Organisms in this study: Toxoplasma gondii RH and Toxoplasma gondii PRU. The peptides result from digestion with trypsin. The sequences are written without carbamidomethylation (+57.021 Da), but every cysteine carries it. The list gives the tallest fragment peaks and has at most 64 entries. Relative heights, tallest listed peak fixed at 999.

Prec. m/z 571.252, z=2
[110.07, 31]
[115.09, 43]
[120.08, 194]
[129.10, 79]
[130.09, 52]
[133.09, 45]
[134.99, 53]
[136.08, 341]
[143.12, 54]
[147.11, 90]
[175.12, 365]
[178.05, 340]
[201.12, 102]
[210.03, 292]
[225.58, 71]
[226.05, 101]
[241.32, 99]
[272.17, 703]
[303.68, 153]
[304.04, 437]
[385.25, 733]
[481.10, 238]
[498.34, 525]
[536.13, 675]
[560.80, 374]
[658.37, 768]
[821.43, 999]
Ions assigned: 175.12 = y1 +R, 272.17 = y2 +P, 385.25 = y3 +L, 498.34 = y4 +L, 658.37 = y5 +C, 821.43 = y6 +Y, 136.08 = immonium Y
Peptide matches:
1. CCYCLLPR [confident, 99%]
Calculated mass: 1140.4878 Da
Matched intensity: 56%
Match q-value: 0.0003
Stretches of unproven order: none